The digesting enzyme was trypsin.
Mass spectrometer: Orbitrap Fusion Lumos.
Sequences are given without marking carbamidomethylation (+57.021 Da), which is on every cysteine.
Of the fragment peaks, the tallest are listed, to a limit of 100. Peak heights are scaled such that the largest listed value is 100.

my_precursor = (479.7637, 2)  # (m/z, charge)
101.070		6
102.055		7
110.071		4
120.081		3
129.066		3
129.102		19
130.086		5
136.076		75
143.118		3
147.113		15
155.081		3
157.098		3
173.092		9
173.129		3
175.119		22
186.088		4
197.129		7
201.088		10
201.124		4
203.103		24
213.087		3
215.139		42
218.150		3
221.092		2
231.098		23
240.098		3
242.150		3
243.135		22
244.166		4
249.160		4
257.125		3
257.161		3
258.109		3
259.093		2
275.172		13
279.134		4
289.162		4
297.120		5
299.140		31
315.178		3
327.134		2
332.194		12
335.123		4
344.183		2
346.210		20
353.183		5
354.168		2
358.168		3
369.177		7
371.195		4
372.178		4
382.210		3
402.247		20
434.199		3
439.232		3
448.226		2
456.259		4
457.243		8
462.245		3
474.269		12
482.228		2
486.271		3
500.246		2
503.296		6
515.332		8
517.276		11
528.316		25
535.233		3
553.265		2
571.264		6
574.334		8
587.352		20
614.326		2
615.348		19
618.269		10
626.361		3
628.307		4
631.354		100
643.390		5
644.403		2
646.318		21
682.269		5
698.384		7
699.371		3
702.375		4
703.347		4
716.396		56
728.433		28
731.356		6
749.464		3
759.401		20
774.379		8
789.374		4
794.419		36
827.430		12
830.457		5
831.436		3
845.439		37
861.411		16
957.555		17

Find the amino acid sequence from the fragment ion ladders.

In neutral form, the 2+ precursor at m/z 479.7637 has a mass of 957.513 Da.

We read the y series from the C-terminus, starting from water plus a proton (19.018):
y1 147.113: +128.095 = K
y2 218.150: +71.037 = A
y3 275.172: +57.022 = G
y4 346.210: +71.038 = A
y5 474.269: +128.059 = Q
y6 587.352: +113.083 = L/I
y7 716.396: +129.044 = E
y8 845.439: +129.043 = E
What remains between the final y ion and the whole peptide (MH+)? 113.08 = L/I

We read the b series from the N-terminus, starting from a proton (1.007):
b2 243.135: +242.128 = tentatively E + L/I, or K + N, order unknown
b3 372.178: +129.043 = E

Peptide match LEELQAGAK; calc. mass 957.513 Da. The mass differences alone cannot distinguish L from I.

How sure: 99%
Labelled peaks: 101.070 [immonium Q], 102.055 [immonium E], 129.102 [y1-H2O], 130.086 [y1-NH3], 147.113 [y1], 201.124 [y2-NH3], 215.139 [a2], 218.150 [y2], 243.135 [b2], 257.125 [int(QAG)], 257.161 [y3-H2O], 275.172 [y3], 344.183 [a3], 346.210 [y4], 353.183 [int(ELQ-H2O)], 354.168 [b3-H2O], 371.195 [int(ELQ)], 372.178 [b3], 457.243 [y5-NH3], 474.269 [y5], 587.352 [y6], 698.384 [y7-H2O], 699.371 [y7-NH3], 716.396 [y7], 827.430 [y8-H2O], 845.439 [y8]
Likely co-fragmented peptide: YYGAQTVR (2+, m/z 479.24): 175.119 [y1], 327.134 [b2], 503.296 [y4], 574.334 [y5], 631.354 [y6], 794.419 [y7]